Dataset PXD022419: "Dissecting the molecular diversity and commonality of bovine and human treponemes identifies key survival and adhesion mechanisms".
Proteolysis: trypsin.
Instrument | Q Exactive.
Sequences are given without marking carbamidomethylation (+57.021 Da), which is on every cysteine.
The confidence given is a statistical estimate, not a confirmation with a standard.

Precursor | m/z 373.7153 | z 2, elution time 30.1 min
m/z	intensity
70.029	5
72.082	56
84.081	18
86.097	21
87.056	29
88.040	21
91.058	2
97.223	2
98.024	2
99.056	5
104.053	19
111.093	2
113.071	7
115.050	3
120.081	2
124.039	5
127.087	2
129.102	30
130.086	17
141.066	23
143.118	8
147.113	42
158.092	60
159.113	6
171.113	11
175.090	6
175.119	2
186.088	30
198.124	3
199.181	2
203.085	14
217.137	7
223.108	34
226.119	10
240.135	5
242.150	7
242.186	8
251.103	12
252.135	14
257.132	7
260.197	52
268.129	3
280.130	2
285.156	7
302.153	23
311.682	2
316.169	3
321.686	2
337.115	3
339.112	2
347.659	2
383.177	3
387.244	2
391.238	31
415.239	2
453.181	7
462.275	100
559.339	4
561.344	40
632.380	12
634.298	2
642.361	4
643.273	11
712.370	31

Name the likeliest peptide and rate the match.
{"NAVAMLK": "firm"}

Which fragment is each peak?
V immonium at 72.08, K-17 immonium at 84.08, L/I immonium at 86.10, a1 at 87.06, M immonium at 104.05, y1-18 at 129.10, y1-17 at 130.09, int. AV-28 at 143.12, y1 at 147.11, a2 at 158.09, int. AV at 171.11, int. AM-28 at 175.09, b2 at 186.09, int. AM at 203.09, int. AVA at 242.15, y2-18 at 242.19, y2 at 260.20, b3-17 at 268.13, b3 at 285.16, int. VAM at 302.15, int. AML at 316.17, y3 at 391.24, int. VAML at 415.24, y4 at 462.28, y5 at 561.34, y6 at 632.38